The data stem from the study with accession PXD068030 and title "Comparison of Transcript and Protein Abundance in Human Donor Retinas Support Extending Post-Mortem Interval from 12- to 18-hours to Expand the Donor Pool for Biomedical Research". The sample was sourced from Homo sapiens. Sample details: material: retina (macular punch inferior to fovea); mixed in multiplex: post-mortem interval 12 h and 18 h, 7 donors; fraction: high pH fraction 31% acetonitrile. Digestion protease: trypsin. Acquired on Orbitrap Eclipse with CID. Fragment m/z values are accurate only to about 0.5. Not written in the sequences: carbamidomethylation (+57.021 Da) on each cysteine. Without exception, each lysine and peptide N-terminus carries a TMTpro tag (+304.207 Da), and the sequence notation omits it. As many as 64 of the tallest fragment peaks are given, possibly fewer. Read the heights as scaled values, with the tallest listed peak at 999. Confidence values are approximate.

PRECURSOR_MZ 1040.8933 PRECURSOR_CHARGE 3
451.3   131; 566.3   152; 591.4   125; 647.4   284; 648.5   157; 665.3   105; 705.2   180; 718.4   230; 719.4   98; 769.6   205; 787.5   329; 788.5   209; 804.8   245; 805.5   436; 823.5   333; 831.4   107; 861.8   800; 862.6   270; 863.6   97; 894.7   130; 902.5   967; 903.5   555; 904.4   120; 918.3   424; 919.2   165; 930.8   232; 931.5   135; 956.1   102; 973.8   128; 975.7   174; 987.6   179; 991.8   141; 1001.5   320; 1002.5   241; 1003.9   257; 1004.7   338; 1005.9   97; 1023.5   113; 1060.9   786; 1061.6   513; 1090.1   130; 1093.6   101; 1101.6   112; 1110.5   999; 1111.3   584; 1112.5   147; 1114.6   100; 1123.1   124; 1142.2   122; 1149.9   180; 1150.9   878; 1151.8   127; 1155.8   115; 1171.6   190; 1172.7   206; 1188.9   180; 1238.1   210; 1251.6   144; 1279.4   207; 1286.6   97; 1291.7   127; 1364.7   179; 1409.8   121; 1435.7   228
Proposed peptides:
1. FESQDTVALLEAILDGIVDPVDSTLR (confidence 90%)
Monoisotopic mass: 3119.6563 Da
Error: +0.6 ppm
Explained intensity: 41%
Cleavages seen: 8 of 25
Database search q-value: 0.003
Protein match: DNA-dependent protein kinase catalytic subunit (PRKDC, P78527)
Protein positions: 1001-1026
Neutral mass: 3119.658 Da
Residues the ladder does not order: F1-I13, P20-V21, D22-R26
Fragment annotation: 591.4 (y5+) | 787.5 (y7+) | 788.5 (y7+ isotope) | 861.8 (b13++) | 902.5 (y8+) | 903.5 (y8+ isotope) | 918.3 (b14++) | 975.7 (b15++) | 1001.5 (y9+) | 1002.5 (y9+ isotope) | 1003.9 (b16++) | 1060.9 (b17++) | 1093.6 (b7-H2O+) | 1110.5 (b18++) | 1114.6 (y10+) | 1171.6 (y11+) | 1286.6 (y12+)